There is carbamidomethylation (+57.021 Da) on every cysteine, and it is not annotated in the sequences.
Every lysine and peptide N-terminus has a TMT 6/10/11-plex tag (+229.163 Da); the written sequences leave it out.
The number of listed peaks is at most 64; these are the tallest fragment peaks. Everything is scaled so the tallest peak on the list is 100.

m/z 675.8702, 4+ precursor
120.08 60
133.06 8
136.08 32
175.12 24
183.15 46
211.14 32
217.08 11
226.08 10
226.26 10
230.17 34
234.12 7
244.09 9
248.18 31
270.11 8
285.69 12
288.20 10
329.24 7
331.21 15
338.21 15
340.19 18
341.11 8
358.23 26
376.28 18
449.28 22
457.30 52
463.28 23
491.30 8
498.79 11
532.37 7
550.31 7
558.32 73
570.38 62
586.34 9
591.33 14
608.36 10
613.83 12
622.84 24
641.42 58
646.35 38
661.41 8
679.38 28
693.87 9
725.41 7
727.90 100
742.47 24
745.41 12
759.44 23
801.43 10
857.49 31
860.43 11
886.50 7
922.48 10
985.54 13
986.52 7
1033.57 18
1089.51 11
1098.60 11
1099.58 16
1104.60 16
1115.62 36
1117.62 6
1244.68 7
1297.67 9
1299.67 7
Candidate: QVLATDQNFPLEPIEDEKR
Match confidence: confident, 99%
Runners-up: none close
Modified residues: only the fixed ones; Elemental formula: C114[13C]8H196N28[15N]2O38; Cleavages seen: 15 of 18; From protein: Nucleic acid dioxygenase ALKBH1 (ALKBH1, Q13686); Residues: 345-363; Precursor neutral mass: 2699.452 Da; Residues the ladder does not order: P13-D16
Labelled peaks: 727.90 y10++; 558.32 y7++; 570.38 b3; 120.08 imm. F; 641.42 b4; 457.30 b2; 183.15 internal-PL-CO; 1115.62 y7; 230.17 whole tag; 211.14 internal-PL; 857.49 b6; 679.38 y9++; 358.23 b1; 742.47 b5; 622.84 y8++; 175.12 y1; 340.19 internal-PLE; 1099.58 b8; 331.21 y3++; 985.54 b7; 613.83 y8-H2O++; 217.08 internal-TD; 1098.60 y7-NH3; 922.48 y13++; 801.43 y11++; 244.09 internal-DQ; 661.41 y3; 1244.68 y8; 532.37 y2

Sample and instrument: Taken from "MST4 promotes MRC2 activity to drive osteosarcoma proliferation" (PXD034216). Taxon: Homo sapiens. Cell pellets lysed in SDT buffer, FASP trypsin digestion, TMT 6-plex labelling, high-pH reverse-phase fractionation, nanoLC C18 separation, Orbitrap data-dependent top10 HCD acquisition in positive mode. Recorded for this sample: strain: SaOS-2; material: osteosarcoma cells; tmt mix: MST4 overexpression and empty vector control, three replicates each. Digestion was done with trypsin. MS2 spectra: HCD, acquired on Orbitrap Fusion.